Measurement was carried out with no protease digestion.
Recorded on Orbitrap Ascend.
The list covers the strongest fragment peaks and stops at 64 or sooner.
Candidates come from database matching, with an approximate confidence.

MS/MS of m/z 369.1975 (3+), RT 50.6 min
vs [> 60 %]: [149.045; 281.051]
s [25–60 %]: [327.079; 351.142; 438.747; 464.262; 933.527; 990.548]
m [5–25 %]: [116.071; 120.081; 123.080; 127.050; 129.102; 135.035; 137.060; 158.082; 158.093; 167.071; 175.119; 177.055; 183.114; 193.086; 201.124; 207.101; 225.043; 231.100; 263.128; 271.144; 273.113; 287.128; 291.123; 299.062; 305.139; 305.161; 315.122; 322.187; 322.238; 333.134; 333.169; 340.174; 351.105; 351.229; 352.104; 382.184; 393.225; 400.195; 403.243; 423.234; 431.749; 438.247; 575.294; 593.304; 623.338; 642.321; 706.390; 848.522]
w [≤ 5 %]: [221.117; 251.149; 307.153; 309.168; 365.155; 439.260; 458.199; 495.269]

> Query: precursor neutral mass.
1104.571 Da, which is the difference m/z − 1.00728 multiplied by 3.

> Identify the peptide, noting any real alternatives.
DGARIEAAFR [near certain]

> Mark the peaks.
120.08 is imm(F), 158.09 is y1-NH3, 175.12 is y1, 305.16 is y2-NH3, 322.19 is y2, 382.18 is b4-H2O, 393.23 is y3, 400.20 is b4, 423.23 is y7-NH3++, 431.75 is y7++, 464.26 is y4, 495.27 is b5-H2O, 575.29 is y5-H2O, 593.30 is y5, 642.32 is b6, 706.39 is y6, 933.53 is y8, 990.55 is y9

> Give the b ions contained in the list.
b4 and b6.

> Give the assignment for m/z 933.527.
Ion: y8. m/z: 933.527. Corresponds to the last 8 residues (ARIEAAFR), charge 1+.